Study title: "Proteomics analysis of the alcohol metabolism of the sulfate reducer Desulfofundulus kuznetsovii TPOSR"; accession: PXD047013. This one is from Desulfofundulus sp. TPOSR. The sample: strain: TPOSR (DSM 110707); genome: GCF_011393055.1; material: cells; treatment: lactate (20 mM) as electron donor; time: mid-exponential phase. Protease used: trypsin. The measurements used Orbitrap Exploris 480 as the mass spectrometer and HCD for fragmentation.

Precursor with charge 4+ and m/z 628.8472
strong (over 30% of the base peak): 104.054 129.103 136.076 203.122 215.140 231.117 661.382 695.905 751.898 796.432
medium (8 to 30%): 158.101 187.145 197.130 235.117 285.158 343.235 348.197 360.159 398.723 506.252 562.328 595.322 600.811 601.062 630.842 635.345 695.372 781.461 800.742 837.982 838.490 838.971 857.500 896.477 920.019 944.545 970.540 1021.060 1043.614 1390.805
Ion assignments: y5+ at 562.33, y6+ +V at 661.38, y8+ +PV at 857.50, y9+ +S at 944.55, y10+ +V at 1043.61, y13+ +PHL at 1390.81, y13++ at 695.91, y16++ +NGI at 837.98, b2+ +MV at 231.12, b3+ +E at 360.16, y1-H2O+ at 129.10, a2+ at 203.12, int. LT-CO at 187.15, int. PV at 197.13, int. LT at 215.14, int. PH at 235.12, int. NGI at 285.16, immonium M at 104.05, immonium Y at 136.08, y16++ isotope at 838.49
Top candidate: MVELTTYNGIPHLVSPVVTDAKK
Confidence in the match: 0.90
Alternatives: n/a
Calculated monoisotopic mass: 2511.3407 Da
Backbone bonds with an ion: 9 of 22
Order not fixed by the main ion series: M1-V2, L4-Y7, N8-I10, P11-L13, P16-V17, T19-K23